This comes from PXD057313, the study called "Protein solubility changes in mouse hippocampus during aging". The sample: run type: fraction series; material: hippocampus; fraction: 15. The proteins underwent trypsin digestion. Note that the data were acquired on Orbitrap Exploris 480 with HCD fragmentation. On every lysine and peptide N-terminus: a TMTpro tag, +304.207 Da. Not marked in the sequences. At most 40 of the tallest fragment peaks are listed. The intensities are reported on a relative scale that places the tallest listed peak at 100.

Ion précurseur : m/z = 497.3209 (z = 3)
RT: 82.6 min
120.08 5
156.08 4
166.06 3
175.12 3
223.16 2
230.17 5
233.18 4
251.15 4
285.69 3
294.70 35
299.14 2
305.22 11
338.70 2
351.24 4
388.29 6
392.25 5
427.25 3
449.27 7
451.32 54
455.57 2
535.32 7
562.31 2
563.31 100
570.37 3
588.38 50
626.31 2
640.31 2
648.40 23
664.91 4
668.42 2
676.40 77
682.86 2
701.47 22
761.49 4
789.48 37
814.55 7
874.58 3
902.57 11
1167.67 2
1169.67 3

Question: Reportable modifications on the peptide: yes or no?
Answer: No, there is none to report.

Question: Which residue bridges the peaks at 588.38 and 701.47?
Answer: For a gap of 113.09, the match is leucine or isoleucine (L/I), with residue mass 113.08.

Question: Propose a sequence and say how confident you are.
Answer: SGNILLHK
Confidence: 0.99

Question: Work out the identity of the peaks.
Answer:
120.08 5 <unknown>
156.08 4 <unknown>
166.06 3 <unknown>
175.12 3 <unknown>
223.16 2 <int(LH-CO)>
230.17 5 <unknown>
233.18 4 <unknown>
251.15 4 <int(LH)>
285.69 3 <unknown>
294.70 35 <y2++>
299.14 2 <unknown>
305.22 11 <whole tag>
338.70 2 <unknown>
351.24 4 <y3++>
388.29 6 <unknown>
392.25 5 <b1+>
427.25 3 <unknown>
449.27 7 <b2+>
451.32 54 <y1+>
455.57 2 <unknown>
535.32 7 <a3+>
562.31 2 <unknown>
563.31 100 <b3+>
570.37 3 <y2-H2O+>
588.38 50 <y2+>
626.31 2 <unknown>
640.31 2 <unknown>
648.40 23 <a4+>
664.91 4 <unknown>
668.42 2 <unknown>
676.40 77 <b4+>
682.86 2 <unknown>
701.47 22 <y3+>
761.49 4 <a5+>
789.48 37 <b5+>
814.55 7 <y4+>
874.58 3 <a6+>
902.57 11 <b6+>
1167.67 2 <unknown>
1169.67 3 <unknown>

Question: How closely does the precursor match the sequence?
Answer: The calculated value is m/z 497.3164, and the resulting error is +9.1 ppm.